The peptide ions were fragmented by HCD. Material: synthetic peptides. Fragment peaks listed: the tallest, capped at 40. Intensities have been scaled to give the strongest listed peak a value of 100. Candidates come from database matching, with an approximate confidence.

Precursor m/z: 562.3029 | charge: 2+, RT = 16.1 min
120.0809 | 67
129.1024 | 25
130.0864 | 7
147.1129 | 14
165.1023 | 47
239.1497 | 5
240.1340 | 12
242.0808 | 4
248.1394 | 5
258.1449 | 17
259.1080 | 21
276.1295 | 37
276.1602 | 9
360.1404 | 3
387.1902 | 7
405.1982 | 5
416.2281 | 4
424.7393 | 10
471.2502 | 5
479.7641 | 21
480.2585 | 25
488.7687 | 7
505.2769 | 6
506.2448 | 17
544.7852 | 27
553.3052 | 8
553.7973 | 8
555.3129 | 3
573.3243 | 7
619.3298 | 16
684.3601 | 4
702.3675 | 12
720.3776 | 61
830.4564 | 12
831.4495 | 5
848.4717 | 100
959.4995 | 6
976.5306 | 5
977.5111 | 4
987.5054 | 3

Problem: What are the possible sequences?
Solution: FQKTLTEEK
Est. probability: 99%

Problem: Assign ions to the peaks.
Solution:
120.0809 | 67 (F immonium)
129.1024 | 25 (y1-H2O)
130.0864 | 7 (y1-NH3)
147.1129 | 14 (y1)
165.1023 | 47 (none)
239.1497 | 5 (none)
240.1340 | 12 (none)
242.0808 | 4 (none)
248.1394 | 5 (a2)
258.1449 | 17 (y2-H2O)
259.1080 | 21 (b2-NH3)
276.1295 | 37 (none)
276.1602 | 9 (none)
360.1404 | 3 (int(TEE))
387.1902 | 7 (y3-H2O)
405.1982 | 5 (y3)
416.2281 | 4 (y7-NH3²⁺)
424.7393 | 10 (y7²⁺)
471.2502 | 5 (none)
479.7641 | 21 (y8-H2O²⁺)
480.2585 | 25 (y8-NH3²⁺)
488.7687 | 7 (y8²⁺)
505.2769 | 6 (b4)
506.2448 | 17 (y4)
544.7852 | 27 (none)
553.3052 | 8 (none)
553.7973 | 8 (none)
555.3129 | 3 (none)
573.3243 | 7 (none)
619.3298 | 16 (y5)
684.3601 | 4 (none)
702.3675 | 12 (y6-H2O)
720.3776 | 61 (y6)
830.4564 | 12 (none)
831.4495 | 5 (y7-NH3)
848.4717 | 100 (y7)
959.4995 | 6 (none)
976.5306 | 5 (y8)
977.5111 | 4 (none)
987.5054 | 3 (none)

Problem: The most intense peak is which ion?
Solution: m/z 848.4717 is y7: the last 7 residues (KTLTEEK), charge 1+.